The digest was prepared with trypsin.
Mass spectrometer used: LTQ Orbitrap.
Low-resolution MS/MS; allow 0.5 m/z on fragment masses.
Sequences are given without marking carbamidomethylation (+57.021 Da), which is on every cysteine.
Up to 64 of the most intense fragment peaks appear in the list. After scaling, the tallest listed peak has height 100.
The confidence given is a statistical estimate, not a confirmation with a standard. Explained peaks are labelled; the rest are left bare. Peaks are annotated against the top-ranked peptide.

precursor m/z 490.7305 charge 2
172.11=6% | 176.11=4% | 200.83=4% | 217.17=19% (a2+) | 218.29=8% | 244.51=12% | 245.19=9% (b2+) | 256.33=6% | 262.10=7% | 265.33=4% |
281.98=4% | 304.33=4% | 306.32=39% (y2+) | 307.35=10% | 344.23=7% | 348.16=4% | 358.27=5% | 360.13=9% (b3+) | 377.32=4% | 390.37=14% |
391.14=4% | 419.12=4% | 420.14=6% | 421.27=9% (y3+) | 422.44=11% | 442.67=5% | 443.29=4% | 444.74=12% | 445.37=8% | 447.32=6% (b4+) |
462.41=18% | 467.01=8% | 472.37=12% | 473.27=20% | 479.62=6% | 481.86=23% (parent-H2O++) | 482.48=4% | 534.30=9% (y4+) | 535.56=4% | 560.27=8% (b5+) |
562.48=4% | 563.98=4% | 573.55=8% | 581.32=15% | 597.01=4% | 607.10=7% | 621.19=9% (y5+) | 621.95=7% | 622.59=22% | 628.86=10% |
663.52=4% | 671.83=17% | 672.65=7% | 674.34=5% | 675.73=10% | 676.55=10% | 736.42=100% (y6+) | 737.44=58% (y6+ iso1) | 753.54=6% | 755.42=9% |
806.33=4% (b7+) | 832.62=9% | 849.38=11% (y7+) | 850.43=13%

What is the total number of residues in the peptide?
A total of 8 residues.

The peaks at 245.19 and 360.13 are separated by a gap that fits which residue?
The spacing comes out at 114.94. That corresponds to aspartate (D), residue mass 115.03.

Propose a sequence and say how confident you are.
MLDSLDMR
How sure: 99%

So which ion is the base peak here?
mz=736.42; ion=y6+; description=the last 6 residues (DSLDMR), charge 1+

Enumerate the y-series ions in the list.
y2, y3, y4, y5, y6 and y7.

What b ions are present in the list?
b2, b3, b4, b5 and b7.